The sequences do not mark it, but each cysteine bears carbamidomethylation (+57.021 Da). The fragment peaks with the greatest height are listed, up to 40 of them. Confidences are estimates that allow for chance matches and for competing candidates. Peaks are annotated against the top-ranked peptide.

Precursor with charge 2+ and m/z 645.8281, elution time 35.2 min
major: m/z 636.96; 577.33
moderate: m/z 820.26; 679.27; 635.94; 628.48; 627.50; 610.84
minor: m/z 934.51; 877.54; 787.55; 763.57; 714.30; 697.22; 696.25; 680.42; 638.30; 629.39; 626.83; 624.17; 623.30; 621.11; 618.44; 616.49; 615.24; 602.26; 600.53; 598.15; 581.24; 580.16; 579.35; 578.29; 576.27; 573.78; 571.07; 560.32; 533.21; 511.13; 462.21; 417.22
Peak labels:
462.21 → y4-H2O
511.13 → b8-NH3
560.32 → y5-NH3
577.33 → y5
578.29 → y5 M+1
598.15 → b9-NH3
615.24 → b9
636.96 → parent-H2O²⁺
696.25 → b10-H2O
714.30 → b10
763.57 → y7
820.26 → y8
877.54 → y9
934.51 → y10
Best candidate: QGGGGGGGSVPGIER[+6.0201] - 0.90
Mods: a heavy SILAC label on R15; Elemental formula: C45[13C]6H85N19O20; Share of listed intensity explained: 59%; Bonds covered: 6 of 14; Species: Homo sapiens

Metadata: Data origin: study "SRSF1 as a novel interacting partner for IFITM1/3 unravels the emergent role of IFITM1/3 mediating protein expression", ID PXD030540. Species sampled: Homo sapiens. Recorded for this sample: strain: SiHa; material: cell lysate streptavidin pull-down eluate; time: 48 h after transfection; extract: streptavidin affinity purification; silac mix: SBP-IFITM1 pull-down vs SBP-empty vector pull-down. Enzymatic digestion was performed using trypsin. Instrument: LTQ Orbitrap Elite; fragmentation: CID. Expect fragment mass errors of up to 0.5 m/z.